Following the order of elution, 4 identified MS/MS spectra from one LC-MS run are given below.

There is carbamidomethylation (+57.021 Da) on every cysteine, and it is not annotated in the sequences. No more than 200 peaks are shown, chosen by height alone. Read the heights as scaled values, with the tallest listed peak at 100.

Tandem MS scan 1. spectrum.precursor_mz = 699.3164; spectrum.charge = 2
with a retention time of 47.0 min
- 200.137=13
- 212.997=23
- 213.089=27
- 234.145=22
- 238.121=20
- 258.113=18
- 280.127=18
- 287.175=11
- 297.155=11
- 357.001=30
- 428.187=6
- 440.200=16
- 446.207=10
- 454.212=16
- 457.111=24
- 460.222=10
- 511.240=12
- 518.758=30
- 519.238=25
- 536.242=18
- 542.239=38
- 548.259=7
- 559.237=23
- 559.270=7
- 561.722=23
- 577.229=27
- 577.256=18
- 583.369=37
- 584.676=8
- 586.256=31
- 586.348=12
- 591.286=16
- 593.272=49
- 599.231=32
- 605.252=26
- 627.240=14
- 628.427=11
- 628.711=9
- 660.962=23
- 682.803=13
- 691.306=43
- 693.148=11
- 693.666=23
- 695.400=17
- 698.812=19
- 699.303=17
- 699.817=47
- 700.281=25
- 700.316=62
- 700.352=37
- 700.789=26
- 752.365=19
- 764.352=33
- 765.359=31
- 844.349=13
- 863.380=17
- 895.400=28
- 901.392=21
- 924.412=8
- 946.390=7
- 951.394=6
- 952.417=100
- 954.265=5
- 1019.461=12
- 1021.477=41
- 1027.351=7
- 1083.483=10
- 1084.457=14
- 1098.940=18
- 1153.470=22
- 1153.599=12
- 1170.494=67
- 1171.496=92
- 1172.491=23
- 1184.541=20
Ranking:
#1 NLSMGMN[Deamidated]LGNMSK - 90%
Interpreted peaks: 200.137 -> a2 | 234.145 -> y2 | 287.175 -> a3 | 297.155 -> b3-H2O | 446.207 -> b4 | 536.242 -> y5 | 542.239 -> y10^2 | 577.229 -> y11-NH3^2 | 764.352 -> y7 | 765.359 -> y7+i | 895.400 -> y8 | 901.392 -> b9-H2O | 952.417 -> y9 | 1083.483 -> y10 | 1153.470 -> y11-NH3 | 1170.494 -> y11 | 1171.496 -> y11+i | 1172.491 -> y11+2i

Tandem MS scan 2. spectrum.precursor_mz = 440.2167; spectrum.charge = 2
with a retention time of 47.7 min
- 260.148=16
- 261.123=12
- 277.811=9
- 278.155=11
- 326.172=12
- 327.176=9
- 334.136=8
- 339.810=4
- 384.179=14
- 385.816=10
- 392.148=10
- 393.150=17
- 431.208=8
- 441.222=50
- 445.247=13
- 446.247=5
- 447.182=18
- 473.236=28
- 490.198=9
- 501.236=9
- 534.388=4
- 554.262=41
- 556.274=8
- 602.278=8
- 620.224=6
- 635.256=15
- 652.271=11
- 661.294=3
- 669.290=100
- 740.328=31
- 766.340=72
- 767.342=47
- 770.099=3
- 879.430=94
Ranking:
#1 [Delta:H(2)C(2)]-IADFEMK - 85%
#2 none of these - 15%
Interpreted peaks: 261.123 -> y2-NH3 | 278.155 -> y2 | 326.172 -> b3 | 431.208 -> parent-H2O^2 | 445.247 -> a4 | 446.247 -> a4+i | 473.236 -> b4 | 554.262 -> y4 | 602.278 -> b5 | 652.271 -> y5-NH3 | 669.290 -> y5 | 740.328 -> y6 | 879.430 -> parent

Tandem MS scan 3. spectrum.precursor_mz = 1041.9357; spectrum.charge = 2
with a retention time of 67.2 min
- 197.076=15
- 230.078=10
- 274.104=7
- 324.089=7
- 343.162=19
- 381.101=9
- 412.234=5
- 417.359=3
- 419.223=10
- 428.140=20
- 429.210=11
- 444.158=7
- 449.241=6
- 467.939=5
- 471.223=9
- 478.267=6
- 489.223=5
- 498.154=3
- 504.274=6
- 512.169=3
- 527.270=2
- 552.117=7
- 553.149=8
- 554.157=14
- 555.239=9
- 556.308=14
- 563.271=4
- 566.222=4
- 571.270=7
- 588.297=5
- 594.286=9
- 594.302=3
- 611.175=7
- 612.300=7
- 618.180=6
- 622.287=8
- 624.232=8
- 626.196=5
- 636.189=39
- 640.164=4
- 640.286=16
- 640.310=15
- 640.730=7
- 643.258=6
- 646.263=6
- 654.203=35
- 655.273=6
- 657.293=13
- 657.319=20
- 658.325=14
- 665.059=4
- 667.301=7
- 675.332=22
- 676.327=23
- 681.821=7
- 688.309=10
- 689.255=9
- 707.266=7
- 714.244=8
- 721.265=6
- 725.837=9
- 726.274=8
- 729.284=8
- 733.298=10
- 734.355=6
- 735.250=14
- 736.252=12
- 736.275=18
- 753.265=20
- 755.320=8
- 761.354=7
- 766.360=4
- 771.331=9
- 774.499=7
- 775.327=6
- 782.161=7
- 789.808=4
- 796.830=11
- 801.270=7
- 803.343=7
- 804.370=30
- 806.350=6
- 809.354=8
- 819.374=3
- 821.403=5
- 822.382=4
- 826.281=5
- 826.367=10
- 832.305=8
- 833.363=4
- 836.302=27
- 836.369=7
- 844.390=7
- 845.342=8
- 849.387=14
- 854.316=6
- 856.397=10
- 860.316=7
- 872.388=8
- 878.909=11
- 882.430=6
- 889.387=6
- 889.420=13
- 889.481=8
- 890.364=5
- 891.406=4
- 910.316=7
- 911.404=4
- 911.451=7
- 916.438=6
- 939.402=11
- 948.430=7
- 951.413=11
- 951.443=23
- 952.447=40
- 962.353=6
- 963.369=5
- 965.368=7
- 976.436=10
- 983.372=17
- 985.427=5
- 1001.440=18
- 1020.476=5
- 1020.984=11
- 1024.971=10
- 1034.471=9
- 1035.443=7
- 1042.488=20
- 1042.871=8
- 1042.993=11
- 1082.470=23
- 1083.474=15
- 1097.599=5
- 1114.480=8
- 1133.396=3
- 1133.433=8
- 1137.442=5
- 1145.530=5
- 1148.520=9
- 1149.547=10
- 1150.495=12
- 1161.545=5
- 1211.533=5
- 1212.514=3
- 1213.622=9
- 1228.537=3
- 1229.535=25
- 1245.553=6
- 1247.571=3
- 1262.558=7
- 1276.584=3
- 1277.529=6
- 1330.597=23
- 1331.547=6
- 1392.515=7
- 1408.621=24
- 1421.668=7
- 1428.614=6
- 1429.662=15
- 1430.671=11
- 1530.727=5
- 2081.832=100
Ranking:
#1 ADDGGDTVTFMFESPTQDK, carrying a sodium ion in place of a proton (+21.982 Da) at an undetermined site - 90%
Interpreted peaks: 230.078 -> int(DGG) | 274.104 -> int(GDT) | 381.101 -> b4 | 449.241 -> int(TVTF) | 553.149 -> b6 | 571.270 -> y5-NH3 | 588.297 -> y5 | 636.189 -> b7-H2O | 654.203 -> b7 | 657.293 -> y11-NH3^2 | 657.319 -> y6-H2O | 658.325 -> y6-H2O+i | 675.332 -> y6 | 735.250 -> b8-H2O | 736.252 -> b8-H2O+i | 753.265 -> b8 | 804.370 -> y7 | 836.302 -> b9-H2O | 854.316 -> b9 | 951.443 -> y8 | 983.372 -> b10-H2O | 1082.470 -> y9 | 1083.474 -> y9+i | 1211.533 -> y10-H2O | 1212.514 -> y10-NH3 | 1229.535 -> y10 | 1330.597 -> y11 | 1429.662 -> y12 | 1430.671 -> y12+i | 1530.727 -> y13

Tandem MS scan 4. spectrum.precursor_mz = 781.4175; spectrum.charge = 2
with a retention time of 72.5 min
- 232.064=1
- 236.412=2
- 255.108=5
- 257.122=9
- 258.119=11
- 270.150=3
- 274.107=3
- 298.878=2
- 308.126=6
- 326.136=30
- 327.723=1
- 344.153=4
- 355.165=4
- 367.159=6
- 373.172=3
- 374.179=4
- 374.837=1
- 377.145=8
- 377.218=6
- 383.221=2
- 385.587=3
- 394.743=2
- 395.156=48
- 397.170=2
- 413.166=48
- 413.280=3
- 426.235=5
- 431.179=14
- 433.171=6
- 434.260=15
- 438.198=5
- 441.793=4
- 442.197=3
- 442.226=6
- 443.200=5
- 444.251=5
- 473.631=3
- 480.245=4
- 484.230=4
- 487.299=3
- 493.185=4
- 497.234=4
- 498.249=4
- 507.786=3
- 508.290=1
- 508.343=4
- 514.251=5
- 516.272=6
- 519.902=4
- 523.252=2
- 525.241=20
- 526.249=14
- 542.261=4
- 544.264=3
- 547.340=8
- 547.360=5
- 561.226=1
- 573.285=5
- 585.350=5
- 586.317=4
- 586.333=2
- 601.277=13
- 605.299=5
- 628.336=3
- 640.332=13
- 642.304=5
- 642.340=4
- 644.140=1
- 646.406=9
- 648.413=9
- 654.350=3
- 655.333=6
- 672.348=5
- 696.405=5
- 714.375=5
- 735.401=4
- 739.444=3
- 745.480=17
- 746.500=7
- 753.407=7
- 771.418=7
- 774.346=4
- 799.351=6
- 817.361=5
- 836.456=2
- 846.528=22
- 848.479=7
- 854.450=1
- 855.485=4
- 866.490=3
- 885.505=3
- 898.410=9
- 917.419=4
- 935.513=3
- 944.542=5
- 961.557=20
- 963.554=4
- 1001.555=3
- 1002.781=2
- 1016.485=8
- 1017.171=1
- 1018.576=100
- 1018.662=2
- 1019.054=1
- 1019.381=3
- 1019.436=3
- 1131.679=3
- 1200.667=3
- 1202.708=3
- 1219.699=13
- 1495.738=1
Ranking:
#1 [Formyl]-DLSSIGDTVVISVTK - 90%
Interpreted peaks: 326.136 -> b3-H2O | 373.172 -> int(SIGD) | 413.166 -> b4-H2O | 431.179 -> b4 | 434.260 -> y4 | 544.264 -> b5 | 547.340 -> y5 | 573.285 -> a6 | 601.277 -> b6 | 646.406 -> y6 | 745.480 -> y7 | 799.351 -> b8-H2O | 817.361 -> b8 | 846.528 -> y8 | 898.410 -> b9-H2O | 944.542 -> y9-NH3 | 961.557 -> y9 | 1001.555 -> y10-NH3 | 1018.576 -> y10 | 1131.679 -> y11 | 1200.667 -> y12-H2O

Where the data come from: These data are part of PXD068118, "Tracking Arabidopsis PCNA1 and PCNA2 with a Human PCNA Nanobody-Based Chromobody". Organism: Arabidopsis thaliana. The study tests whether a human PCNA nanobody-based chromobody can track the two Arabidopsis PCNA isoforms, and whether AtPCNA1 and AtPCNA2 form a complex. Flower buds from plants expressing PCNA1-TagRFP and from wild-type Col-0 controls were cross-linked and immunoprecipitated with RFP-Trap beads, and the co-purified proteins were identified by mass spectrometry. Experimental condition: material: flower buds; genotype: pPCNA1-PCNA1-TagRFP expressing; treatment: pull-down with RFP-Trap; extract: formaldehyde cross-linked RFP-Trap immunoprecipitate. Protein digestion was performed with trypsin. Note that the instrument was timsTOF Pro 2.